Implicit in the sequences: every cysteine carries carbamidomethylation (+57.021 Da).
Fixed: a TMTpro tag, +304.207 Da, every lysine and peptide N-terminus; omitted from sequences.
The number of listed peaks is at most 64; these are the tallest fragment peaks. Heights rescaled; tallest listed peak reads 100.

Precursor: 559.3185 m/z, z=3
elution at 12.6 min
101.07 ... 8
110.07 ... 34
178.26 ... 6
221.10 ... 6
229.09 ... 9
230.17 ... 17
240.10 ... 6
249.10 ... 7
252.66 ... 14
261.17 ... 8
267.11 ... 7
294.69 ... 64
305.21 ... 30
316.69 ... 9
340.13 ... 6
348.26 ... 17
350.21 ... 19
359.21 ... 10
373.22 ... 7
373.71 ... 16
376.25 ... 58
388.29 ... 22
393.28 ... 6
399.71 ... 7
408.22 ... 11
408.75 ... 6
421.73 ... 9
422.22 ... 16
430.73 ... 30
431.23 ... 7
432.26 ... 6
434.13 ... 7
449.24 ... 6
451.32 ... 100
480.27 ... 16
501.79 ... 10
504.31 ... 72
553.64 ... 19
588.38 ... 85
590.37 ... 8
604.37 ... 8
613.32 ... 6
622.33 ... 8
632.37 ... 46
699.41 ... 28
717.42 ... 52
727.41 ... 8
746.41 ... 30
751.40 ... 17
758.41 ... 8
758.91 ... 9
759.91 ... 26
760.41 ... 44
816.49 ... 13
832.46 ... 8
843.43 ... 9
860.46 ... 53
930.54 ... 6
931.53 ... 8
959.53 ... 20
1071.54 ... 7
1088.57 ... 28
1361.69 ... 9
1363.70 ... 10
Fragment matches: 451.32 y1 +K, 588.38 y2 +H, 294.69 y2++, 717.42 y3 +E, 359.21 y3++, 816.49 y4 +V, 408.75 y4++, 930.54 y5 +N, 376.25 b1 +A, 504.31 b2 +Q, 632.37 b3 +Q, 746.41 b4 +N, 860.46 b5 +N, 959.53 b6 +V, 1088.57 b7 +E, 613.32 b8++ +H, 699.41 y3-H2O, 350.21 y3-H2O++, 843.43 b5-NH3, 1071.54 b7-NH3, 348.26 a1, 604.37 a3, 832.46 a5, 931.53 a6, 553.64 precursor-NH3+++, 229.09 NN internal, 249.10 EH-H2O internal, 267.11 EH internal, 101.07 Imm-Q, 110.07 Imm-H, 305.21 whole tag
Leading candidate: AQQNNVEHK (confidence 0.99)
Modifications: only the fixed ones
Elemental formula: C59[13C]14H120N18[15N]4O22
Species: Mus musculus

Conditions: The sample is from Mus musculus. The peptides result from digestion with trypsin. Fragment spectra were generated by HCD and measured on Orbitrap Fusion Lumos.